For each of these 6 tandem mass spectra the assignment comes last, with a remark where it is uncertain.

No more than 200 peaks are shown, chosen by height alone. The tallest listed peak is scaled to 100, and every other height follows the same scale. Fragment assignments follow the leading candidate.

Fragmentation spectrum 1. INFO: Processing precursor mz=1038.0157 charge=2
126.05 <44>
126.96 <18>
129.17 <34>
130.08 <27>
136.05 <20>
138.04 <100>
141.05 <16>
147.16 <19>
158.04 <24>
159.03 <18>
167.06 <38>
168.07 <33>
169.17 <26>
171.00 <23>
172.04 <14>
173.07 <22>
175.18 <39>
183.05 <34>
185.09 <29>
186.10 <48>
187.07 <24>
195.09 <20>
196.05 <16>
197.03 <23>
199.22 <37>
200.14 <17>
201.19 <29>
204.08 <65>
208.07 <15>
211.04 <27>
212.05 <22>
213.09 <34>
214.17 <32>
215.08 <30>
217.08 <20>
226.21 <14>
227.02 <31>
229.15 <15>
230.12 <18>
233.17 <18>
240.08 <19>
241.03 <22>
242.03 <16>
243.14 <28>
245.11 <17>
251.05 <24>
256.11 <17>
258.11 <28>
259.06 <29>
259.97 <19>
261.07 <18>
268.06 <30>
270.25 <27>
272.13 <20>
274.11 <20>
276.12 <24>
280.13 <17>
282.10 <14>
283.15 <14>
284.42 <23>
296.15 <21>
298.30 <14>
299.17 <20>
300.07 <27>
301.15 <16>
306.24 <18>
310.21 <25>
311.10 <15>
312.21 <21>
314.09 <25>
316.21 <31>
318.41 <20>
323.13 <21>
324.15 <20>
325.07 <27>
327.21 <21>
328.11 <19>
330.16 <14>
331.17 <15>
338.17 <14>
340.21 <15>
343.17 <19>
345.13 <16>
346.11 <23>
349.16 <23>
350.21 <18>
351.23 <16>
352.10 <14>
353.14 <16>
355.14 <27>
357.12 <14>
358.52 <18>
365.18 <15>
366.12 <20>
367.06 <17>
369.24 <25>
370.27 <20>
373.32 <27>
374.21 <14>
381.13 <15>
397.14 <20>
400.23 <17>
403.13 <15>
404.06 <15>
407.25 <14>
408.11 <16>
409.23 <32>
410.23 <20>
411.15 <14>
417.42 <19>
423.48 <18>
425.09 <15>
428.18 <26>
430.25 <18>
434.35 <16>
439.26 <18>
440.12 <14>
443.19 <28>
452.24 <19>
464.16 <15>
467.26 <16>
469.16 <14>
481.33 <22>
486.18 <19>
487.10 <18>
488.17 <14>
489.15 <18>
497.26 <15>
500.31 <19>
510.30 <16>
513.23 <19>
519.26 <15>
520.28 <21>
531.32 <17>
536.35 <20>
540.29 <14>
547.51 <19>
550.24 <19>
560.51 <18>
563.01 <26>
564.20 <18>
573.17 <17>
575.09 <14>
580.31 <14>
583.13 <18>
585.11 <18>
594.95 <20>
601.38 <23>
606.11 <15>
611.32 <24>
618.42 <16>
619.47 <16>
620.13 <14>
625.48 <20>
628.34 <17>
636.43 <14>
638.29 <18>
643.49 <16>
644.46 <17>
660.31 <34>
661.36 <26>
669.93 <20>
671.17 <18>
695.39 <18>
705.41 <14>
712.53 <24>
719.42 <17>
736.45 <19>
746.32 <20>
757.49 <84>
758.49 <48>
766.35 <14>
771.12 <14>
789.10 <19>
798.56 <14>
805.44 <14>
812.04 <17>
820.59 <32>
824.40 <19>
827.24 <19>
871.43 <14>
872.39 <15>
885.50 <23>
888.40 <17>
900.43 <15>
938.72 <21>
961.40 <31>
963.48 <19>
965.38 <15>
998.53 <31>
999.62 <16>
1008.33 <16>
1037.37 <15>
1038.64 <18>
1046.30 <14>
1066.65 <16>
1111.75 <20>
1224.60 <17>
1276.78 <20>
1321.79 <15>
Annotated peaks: y1 at 175.18, y2 at 272.13, y3 at 369.24, y6 at 660.31, y7 at 757.49, y8 at 885.50, y9 at 998.53, y10 at 1111.75, y12 at 1321.79, b2 at 243.14, b3 at 314.09, b4 at 443.19, b5 at 500.31, b3-H2O at 296.15, b4-H2O at 425.09, y7 13C at 758.49, y9 13C at 999.62
Putative peptide: [Acetyl]-AEAEGSS[Phospho]PLLLQPPPPPPR
Confidence: more likely than not
Alternative assignments: [Acetyl]-AEAEGS[Phospho]SPLLLQPPPPPPR [less likely]
The doubt is over which residue is modified.

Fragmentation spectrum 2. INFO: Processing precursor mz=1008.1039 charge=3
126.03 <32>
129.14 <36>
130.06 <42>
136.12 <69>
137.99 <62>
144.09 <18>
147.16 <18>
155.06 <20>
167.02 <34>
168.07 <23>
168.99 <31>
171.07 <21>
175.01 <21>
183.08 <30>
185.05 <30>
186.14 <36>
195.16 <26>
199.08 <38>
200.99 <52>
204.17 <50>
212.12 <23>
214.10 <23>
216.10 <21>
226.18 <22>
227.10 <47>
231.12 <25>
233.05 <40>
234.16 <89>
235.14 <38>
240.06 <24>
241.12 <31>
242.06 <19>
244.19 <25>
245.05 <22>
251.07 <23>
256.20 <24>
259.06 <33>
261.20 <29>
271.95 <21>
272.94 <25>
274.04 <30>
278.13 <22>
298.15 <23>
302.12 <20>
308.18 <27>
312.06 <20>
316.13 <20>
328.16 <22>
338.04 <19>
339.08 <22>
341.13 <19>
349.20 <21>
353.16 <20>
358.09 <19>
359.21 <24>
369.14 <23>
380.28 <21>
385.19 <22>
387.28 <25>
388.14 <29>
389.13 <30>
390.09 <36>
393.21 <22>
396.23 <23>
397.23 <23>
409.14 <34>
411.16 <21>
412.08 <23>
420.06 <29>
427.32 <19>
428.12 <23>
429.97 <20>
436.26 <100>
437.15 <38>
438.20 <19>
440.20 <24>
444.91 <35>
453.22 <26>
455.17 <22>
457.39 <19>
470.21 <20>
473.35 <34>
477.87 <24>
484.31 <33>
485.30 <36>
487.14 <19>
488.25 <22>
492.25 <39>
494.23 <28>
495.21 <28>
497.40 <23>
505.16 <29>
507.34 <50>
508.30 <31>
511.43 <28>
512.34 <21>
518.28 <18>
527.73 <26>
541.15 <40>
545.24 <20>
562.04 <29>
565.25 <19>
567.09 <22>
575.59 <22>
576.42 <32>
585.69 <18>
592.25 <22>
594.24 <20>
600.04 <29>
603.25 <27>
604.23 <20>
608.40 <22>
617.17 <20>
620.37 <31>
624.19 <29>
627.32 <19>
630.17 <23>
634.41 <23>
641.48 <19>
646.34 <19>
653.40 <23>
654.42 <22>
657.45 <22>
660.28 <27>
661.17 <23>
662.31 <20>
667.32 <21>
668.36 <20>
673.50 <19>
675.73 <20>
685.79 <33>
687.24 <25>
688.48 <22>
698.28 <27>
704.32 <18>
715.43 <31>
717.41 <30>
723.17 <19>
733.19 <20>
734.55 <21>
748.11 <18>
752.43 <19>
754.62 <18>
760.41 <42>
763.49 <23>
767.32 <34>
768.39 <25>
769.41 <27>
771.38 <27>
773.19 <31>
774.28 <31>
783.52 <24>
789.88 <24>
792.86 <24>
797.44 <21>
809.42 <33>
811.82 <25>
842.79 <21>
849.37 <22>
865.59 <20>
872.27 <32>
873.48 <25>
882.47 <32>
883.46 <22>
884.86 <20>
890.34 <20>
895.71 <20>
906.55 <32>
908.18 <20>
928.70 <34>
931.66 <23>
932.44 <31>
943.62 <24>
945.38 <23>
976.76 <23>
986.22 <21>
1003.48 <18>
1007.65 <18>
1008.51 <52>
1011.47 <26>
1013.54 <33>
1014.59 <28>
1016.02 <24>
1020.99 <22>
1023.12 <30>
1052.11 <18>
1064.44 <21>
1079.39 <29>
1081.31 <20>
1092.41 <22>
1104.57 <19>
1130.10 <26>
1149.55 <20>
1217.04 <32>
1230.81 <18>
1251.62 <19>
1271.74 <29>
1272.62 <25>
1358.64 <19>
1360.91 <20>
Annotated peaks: -
Putative peptide: unknown

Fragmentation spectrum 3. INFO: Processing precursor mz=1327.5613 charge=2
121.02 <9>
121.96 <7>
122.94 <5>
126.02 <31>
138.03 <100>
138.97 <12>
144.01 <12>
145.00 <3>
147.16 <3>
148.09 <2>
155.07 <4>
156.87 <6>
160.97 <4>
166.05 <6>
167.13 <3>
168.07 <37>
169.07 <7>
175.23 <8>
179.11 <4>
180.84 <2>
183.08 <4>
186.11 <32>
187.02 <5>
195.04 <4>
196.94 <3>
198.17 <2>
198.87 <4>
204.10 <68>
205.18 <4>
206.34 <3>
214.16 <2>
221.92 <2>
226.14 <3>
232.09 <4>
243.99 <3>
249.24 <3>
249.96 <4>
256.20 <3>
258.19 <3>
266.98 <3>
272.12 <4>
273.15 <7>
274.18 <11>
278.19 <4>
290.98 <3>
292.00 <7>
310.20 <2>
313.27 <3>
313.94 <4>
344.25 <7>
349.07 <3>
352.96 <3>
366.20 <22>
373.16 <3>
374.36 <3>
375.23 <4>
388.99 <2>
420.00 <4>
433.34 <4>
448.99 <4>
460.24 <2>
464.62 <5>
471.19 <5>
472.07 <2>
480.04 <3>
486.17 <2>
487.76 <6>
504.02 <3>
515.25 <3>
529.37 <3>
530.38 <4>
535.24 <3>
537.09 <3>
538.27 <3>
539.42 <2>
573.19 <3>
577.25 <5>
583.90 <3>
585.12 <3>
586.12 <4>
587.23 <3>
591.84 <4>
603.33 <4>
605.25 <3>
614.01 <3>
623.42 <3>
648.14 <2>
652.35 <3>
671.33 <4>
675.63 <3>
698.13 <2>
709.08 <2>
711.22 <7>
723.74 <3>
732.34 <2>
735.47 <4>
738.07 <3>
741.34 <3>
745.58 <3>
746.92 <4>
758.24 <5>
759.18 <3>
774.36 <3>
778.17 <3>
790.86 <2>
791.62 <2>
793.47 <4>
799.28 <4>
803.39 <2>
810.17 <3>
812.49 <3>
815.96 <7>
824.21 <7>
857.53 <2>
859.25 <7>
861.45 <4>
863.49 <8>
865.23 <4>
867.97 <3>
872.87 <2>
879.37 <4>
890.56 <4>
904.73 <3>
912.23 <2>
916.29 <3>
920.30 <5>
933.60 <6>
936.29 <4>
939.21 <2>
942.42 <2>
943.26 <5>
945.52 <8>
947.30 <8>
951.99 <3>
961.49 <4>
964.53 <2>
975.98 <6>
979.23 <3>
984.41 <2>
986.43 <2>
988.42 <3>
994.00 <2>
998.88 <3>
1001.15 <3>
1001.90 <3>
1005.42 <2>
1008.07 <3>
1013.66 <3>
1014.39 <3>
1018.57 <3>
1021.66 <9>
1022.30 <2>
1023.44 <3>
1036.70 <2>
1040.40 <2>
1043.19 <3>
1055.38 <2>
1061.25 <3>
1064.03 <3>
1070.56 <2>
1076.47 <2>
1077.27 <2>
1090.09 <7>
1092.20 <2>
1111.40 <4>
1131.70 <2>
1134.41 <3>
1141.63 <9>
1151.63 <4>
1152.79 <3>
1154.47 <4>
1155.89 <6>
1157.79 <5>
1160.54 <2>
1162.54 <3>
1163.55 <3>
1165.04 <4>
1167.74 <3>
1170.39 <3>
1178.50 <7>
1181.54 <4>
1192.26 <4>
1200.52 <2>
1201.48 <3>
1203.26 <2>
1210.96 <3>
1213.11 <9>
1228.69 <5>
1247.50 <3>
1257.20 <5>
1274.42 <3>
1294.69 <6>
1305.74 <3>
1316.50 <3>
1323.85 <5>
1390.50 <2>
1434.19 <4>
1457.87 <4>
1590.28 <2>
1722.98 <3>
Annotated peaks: -
Putative peptide: no peptide assigned

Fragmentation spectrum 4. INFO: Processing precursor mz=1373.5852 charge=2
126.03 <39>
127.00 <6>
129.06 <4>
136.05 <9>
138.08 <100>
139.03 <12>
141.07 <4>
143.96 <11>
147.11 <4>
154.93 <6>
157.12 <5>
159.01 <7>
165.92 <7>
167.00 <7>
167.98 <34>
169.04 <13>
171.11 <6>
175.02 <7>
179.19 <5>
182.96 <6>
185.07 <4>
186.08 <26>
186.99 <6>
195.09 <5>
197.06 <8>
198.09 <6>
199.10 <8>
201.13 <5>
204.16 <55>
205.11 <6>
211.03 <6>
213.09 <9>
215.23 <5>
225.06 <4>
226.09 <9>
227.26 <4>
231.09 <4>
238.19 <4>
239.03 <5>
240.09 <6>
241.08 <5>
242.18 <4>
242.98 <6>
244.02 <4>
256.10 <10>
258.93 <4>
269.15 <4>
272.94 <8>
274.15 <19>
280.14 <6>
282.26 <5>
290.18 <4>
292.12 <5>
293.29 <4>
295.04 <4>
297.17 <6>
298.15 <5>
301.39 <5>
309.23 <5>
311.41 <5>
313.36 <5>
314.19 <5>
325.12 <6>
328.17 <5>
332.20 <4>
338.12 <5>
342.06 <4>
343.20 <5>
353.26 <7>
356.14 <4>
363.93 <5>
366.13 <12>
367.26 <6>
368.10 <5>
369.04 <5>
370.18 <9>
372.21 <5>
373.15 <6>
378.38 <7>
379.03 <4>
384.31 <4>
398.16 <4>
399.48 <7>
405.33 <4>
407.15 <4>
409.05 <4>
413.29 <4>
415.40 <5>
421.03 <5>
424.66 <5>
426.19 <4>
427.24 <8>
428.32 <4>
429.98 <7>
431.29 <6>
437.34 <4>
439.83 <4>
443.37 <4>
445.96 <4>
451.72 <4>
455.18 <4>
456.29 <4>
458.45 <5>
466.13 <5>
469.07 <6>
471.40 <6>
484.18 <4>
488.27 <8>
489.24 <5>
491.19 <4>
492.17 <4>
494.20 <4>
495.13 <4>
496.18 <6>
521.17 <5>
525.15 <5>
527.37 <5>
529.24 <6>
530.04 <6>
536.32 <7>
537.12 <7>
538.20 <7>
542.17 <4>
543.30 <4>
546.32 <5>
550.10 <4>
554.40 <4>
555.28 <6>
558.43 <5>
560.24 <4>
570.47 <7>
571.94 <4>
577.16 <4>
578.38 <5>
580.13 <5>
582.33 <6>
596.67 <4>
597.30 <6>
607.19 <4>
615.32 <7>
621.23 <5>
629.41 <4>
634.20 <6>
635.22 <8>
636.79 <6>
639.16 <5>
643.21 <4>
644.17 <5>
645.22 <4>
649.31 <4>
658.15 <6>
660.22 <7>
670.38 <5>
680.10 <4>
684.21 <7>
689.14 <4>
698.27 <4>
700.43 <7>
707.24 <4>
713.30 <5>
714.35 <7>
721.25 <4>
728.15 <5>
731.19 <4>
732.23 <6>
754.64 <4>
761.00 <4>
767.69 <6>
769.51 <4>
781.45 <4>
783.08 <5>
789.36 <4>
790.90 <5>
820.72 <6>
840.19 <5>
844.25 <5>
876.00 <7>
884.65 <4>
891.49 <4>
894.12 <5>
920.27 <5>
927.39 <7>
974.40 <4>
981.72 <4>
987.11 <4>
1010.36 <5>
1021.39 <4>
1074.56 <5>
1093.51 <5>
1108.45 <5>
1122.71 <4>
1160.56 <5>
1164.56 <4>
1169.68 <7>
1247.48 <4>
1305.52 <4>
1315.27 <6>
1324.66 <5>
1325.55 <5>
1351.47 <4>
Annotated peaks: -
Putative peptide: unassigned

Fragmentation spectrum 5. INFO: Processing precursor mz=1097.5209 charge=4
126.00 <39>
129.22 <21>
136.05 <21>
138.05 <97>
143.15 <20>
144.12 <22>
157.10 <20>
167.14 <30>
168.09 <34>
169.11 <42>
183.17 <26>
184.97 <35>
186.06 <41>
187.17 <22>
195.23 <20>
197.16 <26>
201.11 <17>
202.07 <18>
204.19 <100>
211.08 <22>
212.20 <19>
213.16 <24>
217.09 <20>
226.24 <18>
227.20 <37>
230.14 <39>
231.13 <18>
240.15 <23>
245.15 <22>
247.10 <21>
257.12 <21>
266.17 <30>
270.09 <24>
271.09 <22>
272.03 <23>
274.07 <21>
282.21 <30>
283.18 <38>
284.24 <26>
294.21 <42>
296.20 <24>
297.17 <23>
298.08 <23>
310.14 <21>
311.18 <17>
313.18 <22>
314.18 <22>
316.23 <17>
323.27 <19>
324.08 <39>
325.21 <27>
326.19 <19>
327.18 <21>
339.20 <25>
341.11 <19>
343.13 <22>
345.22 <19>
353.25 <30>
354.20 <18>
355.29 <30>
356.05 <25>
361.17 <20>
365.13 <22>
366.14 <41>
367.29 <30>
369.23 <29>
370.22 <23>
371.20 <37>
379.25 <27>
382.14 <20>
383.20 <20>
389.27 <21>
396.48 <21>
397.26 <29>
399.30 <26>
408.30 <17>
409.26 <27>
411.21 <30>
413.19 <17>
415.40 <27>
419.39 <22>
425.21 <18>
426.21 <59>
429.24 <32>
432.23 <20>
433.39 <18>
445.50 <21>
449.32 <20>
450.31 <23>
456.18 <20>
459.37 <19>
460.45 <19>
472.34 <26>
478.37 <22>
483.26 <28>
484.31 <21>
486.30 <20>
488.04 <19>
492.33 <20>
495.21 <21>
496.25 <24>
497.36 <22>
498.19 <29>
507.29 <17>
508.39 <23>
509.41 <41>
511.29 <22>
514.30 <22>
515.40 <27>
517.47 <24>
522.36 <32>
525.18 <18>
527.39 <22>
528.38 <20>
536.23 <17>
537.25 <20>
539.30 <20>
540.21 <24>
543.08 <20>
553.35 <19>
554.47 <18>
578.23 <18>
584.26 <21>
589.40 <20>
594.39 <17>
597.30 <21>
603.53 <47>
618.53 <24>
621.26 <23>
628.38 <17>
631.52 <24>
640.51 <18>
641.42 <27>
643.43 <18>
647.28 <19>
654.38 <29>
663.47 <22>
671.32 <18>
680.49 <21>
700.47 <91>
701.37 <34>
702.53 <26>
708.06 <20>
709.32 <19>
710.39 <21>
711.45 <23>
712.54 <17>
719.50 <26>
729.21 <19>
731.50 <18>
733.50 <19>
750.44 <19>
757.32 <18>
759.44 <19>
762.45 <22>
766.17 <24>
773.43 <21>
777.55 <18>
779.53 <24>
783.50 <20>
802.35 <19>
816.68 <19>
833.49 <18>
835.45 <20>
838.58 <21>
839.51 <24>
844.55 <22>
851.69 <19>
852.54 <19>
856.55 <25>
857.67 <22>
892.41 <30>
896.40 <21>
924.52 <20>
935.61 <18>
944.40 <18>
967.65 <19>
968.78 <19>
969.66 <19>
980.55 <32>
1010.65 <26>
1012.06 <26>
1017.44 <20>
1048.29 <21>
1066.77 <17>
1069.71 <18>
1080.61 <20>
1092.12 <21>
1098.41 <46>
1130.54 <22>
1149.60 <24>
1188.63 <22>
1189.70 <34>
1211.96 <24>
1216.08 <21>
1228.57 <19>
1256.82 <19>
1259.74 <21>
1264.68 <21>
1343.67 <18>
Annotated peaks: -
Putative peptide: unidentified

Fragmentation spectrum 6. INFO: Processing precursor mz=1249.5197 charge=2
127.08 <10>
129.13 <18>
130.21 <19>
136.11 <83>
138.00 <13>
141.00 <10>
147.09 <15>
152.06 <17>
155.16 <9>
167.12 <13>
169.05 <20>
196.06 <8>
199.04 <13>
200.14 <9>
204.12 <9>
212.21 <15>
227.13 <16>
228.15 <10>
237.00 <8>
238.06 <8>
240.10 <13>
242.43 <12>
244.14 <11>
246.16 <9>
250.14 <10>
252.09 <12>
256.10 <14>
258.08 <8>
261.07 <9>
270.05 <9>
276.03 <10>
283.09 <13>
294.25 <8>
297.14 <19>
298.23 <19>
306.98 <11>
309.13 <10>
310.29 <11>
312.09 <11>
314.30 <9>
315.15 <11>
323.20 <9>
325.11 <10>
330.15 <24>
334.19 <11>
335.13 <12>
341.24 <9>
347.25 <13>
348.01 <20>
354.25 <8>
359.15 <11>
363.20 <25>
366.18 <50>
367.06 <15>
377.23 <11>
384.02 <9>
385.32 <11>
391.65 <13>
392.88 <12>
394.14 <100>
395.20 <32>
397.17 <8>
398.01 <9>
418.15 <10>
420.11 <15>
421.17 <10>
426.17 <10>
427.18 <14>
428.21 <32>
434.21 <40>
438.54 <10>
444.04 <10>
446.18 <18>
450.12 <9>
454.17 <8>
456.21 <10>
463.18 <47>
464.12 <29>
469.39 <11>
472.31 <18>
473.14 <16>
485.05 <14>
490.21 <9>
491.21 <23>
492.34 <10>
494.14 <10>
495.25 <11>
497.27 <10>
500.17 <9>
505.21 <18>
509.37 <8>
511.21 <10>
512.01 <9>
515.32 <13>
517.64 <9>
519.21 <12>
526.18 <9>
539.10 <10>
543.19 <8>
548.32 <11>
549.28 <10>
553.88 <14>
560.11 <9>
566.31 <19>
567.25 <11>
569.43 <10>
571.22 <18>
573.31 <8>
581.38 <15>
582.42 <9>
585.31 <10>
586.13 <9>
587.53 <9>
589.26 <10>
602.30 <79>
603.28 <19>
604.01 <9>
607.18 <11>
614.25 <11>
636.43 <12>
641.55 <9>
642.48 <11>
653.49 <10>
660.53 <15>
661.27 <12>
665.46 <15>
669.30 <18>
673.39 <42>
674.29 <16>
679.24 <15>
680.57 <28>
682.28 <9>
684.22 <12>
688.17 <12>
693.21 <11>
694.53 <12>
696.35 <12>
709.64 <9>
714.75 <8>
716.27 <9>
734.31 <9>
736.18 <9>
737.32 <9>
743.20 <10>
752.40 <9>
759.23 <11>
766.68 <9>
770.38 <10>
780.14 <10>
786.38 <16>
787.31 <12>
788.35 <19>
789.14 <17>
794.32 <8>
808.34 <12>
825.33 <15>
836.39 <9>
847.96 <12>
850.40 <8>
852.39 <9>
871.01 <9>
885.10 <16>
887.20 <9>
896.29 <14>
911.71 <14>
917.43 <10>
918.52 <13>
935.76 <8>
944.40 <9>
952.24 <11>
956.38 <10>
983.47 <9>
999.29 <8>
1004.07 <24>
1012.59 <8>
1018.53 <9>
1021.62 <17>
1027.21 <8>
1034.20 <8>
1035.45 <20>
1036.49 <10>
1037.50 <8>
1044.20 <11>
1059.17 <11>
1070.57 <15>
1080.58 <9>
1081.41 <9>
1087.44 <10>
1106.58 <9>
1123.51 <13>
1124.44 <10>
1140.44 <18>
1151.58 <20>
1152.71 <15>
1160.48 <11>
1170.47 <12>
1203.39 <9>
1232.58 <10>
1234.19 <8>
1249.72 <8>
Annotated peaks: y1 at 147.09, y3 at 347.25, y4 at 434.21, y5 at 505.21, y6 at 602.30, y7 at 673.39, y8 at 788.35, y9 at 917.43, y11 at 1160.48, b2 at 240.10, b3 at 297.14, b4 at 394.14, b5 at 491.21, b6-NH3 at 571.22, a4 at 366.18, a5 at 463.18, b4 13C at 395.20, b5 13C at 492.34, y6 13C at 603.28, y7 13C at 674.29
Putative peptide: [Ammonia-loss]-QQGPPPAPANDS[Phospho]DNEEDAPASSLK
Confidence: almost certain
Calculated monoisotopic mass: 2497.0282 Da
Cleavages seen: 13 of 23

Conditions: The sample material stems from Mus musculus. Source instrument: Orbitrap Fusion Lumos. Fragment m/z values are accurate only to about 0.5.